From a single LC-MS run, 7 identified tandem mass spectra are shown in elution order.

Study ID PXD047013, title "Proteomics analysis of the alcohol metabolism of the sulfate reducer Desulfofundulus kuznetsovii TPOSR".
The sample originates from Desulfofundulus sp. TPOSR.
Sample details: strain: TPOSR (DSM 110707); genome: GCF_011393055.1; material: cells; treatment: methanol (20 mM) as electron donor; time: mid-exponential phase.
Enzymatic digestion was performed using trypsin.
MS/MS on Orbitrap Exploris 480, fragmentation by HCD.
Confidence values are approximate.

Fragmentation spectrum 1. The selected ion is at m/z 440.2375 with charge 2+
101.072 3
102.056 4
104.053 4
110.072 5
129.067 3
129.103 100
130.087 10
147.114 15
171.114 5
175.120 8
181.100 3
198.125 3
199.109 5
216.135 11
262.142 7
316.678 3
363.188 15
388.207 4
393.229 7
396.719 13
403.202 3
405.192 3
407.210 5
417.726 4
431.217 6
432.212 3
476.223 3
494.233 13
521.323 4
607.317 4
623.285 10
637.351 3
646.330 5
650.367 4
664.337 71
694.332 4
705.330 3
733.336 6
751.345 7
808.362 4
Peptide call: SKGIMTDK [confident]
Protein match: Small ribosomal subunit protein uS8 (rpsH, A0A1M6G948) | Termini: one end was not made by the enzyme
Peak assignments: {"147.114": "y1", "262.142": "y2", "363.188": "y3", "494.233": "y4", "607.317": "y5", "664.337": "y6", "396.719": "y7^2", "216.135": "b2", "129.103": "y1-H2O", "130.087": "y1-NH3", "476.223": "y4-H2O", "646.330": "y6-H2O", "388.207": "y7-NH3^2", "198.125": "b2-H2O", "199.109": "b2-NH3", "171.114": "int(GI)", "403.202": "int(GIMT)", "104.053": "imm(M)"}

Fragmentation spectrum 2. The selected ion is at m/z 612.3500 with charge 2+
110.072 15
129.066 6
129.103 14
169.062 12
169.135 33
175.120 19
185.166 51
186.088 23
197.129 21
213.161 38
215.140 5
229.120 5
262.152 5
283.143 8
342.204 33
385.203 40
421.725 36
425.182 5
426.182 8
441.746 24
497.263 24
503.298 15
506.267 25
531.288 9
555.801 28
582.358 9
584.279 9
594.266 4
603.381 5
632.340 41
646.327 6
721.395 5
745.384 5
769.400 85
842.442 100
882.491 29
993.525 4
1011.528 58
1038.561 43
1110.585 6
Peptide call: LVEIHEQLSR [probable]
Protein match: ABC transporter ATP-binding protein (SAMN02745219_01112, A0A1M6E5T2) | Termini: one end was not made by the enzyme
Peak assignments: {"175.120": "y1", "262.152": "y2", "503.298": "y4", "632.340": "y5", "769.400": "y6", "385.203": "y6^2", "882.491": "y7", "441.746": "y7^2", "1011.528": "y8", "506.267": "y8^2", "555.801": "y9^2", "213.161": "b2", "342.204": "b3", "721.395": "b6", "993.525": "y8-H2O", "497.263": "y8-H2O^2", "185.166": "a2", "229.120": "int(VE)", "110.072": "imm(H)"}

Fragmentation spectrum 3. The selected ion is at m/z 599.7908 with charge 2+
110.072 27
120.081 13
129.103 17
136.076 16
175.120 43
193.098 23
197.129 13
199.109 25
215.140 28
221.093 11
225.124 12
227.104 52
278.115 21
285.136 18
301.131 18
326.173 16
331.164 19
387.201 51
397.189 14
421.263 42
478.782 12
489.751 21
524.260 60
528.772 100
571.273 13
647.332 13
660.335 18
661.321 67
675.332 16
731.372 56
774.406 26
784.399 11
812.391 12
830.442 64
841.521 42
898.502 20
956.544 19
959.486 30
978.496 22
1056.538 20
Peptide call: GYGFIHHPDR [probable]
Termini: one end was not made by the enzyme
Peak assignments: {"175.120": "y1", "387.201": "y3", "524.260": "y4", "661.321": "y5", "331.164": "y5^2", "774.406": "y6", "978.496": "y8", "489.751": "y8^2", "221.093": "b2", "278.115": "b3", "675.332": "b6", "812.391": "b7", "193.098": "a2", "647.332": "a6", "784.399": "a7", "110.072": "imm(H)", "120.081": "imm(F)", "136.076": "imm(Y)"}

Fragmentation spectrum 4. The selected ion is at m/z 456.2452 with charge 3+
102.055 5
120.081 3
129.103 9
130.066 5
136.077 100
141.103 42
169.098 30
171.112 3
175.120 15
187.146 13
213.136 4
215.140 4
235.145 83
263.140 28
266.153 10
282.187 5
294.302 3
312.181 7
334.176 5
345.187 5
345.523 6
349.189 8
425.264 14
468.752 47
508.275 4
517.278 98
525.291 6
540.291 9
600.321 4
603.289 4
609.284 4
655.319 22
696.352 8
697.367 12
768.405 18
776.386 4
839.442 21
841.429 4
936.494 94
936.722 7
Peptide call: YVAPPALDDIHR [confident]
Protein match: Uncharacterized protein (SAMN02745219_03264, A0A1M6LX63) | Termini: one end was not made by the enzyme
Peak assignments: {"175.120": "y1", "312.181": "y2", "425.264": "y3", "213.136": "y3^2", "540.291": "y4", "655.319": "y5", "768.405": "y6", "839.442": "y7", "936.494": "y8", "468.752": "y8^2", "517.278": "y9^2", "345.187": "y9^3", "263.140": "b2", "334.176": "b3", "508.275": "y9-H2O^2", "235.145": "a2", "141.103": "int(AP-CO)", "169.098": "int(AP)", "171.112": "int(VA)", "266.153": "int(APP)", "136.077": "imm(Y)"}

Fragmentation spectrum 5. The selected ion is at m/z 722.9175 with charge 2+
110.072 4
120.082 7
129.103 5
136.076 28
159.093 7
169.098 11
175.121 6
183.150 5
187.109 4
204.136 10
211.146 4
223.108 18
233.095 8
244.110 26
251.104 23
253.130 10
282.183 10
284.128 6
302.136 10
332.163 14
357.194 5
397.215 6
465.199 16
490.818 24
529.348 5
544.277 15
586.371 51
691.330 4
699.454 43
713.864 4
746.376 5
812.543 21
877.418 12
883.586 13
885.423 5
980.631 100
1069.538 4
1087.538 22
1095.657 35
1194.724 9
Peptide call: YSVDPALIGGVVVR [confident]
Protein match: ATP synthase subunit delta (atpH, A0A1M6HNW3) | Termini: one end was not made by the enzyme
Peak assignments: {"175.121": "y1", "529.348": "y5", "586.371": "y6", "699.454": "y7", "812.543": "y8", "883.586": "y9", "980.631": "y10", "490.818": "y10^2", "1095.657": "y11", "1194.724": "y12", "251.104": "b2", "465.199": "b4", "746.376": "b7", "233.095": "b2-H2O", "332.163": "b3-H2O", "223.108": "a2", "169.098": "int(PA)", "187.109": "int(SV)", "282.183": "int(PAL)", "284.128": "int(DPA)", "302.136": "int(SVD)", "136.076": "imm(Y)"}

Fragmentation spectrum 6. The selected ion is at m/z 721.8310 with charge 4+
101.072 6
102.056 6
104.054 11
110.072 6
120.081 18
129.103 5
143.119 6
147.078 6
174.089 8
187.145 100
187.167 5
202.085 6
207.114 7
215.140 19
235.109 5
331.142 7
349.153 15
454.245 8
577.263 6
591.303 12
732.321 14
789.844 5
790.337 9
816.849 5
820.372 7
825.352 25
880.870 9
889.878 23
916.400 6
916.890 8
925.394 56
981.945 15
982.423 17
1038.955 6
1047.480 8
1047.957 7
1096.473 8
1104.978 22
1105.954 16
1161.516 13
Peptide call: TINSFLDMLAEADDREQN[+0.9840]GGDHHGLQ [probable]; or TINSFLDMLAEADDREQ[+0.9840]NGGDHHGLQ [unlikely]
Protein match: HepT-like domain-containing protein (SAMN02745219_02083, A0A1M6HQP1)
Peak assignments, assuming the first: {"147.078": "y1", "454.245": "y4", "591.303": "y5", "820.372": "y8", "732.321": "y13^2", "789.844": "y14^2", "825.352": "y15^2", "889.878": "y16^2", "925.394": "y17^2", "981.945": "y18^2", "1104.978": "y20^2", "1161.516": "y21^2", "215.140": "b2", "816.849": "y15-NH3^2", "880.870": "y16-H2O^2", "916.400": "y17-H2O^2", "916.890": "y17-NH3^2", "1038.955": "y19-NH3^2", "187.145": "a2", "174.089": "int(NS-CO)", "202.085": "int(NS)", "207.114": "int(SF-CO)", "235.109": "int(SF)", "331.142": "int(NSF-H2O)", "349.153": "int(NSF)", "101.072": "imm(Q)", "102.056": "imm(E)", "104.054": "imm(M)", "110.072": "imm(H)", "120.081": "imm(F)"}

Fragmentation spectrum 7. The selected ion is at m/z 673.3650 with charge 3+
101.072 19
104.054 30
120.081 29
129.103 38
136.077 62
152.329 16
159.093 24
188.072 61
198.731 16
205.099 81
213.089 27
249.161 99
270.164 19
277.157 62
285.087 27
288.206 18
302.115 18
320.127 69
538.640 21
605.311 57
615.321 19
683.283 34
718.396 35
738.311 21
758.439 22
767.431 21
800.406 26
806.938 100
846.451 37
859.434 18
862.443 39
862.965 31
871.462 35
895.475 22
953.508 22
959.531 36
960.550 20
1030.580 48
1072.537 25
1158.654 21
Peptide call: IYEPDLEKAIQLGMELR [confident]
Termini: one end was not made by the enzyme
Peak assignments: {"288.206": "y2", "605.311": "y5", "718.396": "y6", "846.451": "y7", "959.531": "y8", "1030.580": "y9", "1158.654": "y10", "806.938": "y14^2", "871.462": "y15^2", "277.157": "b2", "862.443": "y15-H2O^2", "862.965": "y15-NH3^2", "249.161": "a2", "213.089": "int(PD)", "101.072": "imm(Q)", "104.054": "imm(M)", "136.077": "imm(Y)"}